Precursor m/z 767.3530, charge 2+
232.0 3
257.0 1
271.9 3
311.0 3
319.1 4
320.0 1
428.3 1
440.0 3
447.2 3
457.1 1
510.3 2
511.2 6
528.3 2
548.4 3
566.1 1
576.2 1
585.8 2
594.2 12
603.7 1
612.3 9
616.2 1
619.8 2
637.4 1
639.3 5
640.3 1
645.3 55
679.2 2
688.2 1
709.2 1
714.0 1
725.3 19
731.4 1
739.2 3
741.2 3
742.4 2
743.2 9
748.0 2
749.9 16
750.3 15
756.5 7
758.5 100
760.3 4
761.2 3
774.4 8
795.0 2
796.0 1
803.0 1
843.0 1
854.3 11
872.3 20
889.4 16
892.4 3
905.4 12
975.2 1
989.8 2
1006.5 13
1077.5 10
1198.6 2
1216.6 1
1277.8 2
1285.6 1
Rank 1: QQAEATMEPTQSGR
Confidence: near certain, 99%
PTMs: none; Precursor mass error: +1.6 ppm; Organism: Desulfococcus multivorans; Precursor neutral mass: 1532.691 Da; Order not fixed by the main ion series: A3-E4, G13-R14
Matched peaks: 232.0: y2 | 311.0: b3-NH3 | 319.1: y3 | 440.0: b4-NH3 | 447.2: y4 | 511.2: b5-NH3 | 548.4: y5 | 612.3: b6-NH3 | 639.3: y12++ | 645.3: y6 | 743.2: b7-NH3 | 756.5: y7-H2O | 758.5: p-H2O++ | 760.3: b7 | 774.4: y7 | 872.3: b8-NH3 | 889.4: b8 | 905.4: y8 | 1006.5: y9 | 1077.5: y10

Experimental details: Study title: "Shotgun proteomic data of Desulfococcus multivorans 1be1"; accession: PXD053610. The material is from Desulfococcus multivorans DSM 2059. Sample details: strain: 1be1 (DSM 2059); material: cells; extract: whole-cell lysate, tryptic digest (soluble proteins, shotgun). Enzymatic digestion was performed using trypsin. The mass spectrometer was Bruker Daltonics amaZon series. Fragment tolerance: 0.5 m/z.